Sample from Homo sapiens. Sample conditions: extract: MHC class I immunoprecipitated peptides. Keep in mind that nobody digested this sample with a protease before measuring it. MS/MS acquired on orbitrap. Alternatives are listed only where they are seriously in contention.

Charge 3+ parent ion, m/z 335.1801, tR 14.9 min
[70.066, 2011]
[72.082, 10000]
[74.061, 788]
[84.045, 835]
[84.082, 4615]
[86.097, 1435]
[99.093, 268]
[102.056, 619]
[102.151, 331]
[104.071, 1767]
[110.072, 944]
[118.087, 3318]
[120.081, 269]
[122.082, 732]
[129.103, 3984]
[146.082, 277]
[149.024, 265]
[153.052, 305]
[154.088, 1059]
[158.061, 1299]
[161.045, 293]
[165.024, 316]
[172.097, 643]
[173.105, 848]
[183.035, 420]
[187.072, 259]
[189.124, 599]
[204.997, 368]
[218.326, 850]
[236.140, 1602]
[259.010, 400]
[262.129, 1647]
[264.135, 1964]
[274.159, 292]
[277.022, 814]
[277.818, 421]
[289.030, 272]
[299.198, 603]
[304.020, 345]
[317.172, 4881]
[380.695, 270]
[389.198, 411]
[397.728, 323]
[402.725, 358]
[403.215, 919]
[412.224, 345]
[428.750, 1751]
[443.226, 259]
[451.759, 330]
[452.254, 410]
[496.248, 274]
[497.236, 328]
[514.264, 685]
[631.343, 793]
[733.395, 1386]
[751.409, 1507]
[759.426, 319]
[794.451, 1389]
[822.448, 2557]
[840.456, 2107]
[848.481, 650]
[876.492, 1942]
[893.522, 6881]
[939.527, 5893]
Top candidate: M[+15.9949]PKAEKNAV
Est. probability: 99%
Lower-ranked matches: none close
PTMs: oxidation on M1
Formula: C42H74N12O14S
Theoretical neutral mass: 1002.5168 Da
Precursor error: +1.6 ppm
Bonds covered: 4 of 8
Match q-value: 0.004
Organism: Homo sapiens
Measured neutral mass: 1002.518 Da
Stretches of unproven order: P2-K3, A4-N7
Annotated peaks: {"118.087": "y1 +V", "189.124": "y2 +A", "631.343": "y6", "428.750": "y8²⁺ +PK", "751.409": "b7-CH4SO", "822.448": "b8-CH4SO", "443.226": "int. AEKN", "70.066": "P immonium", "72.082": "V immonium", "84.045": "E-H2O immonium", "84.082": "K-NH3 immonium", "102.056": "E immonium"}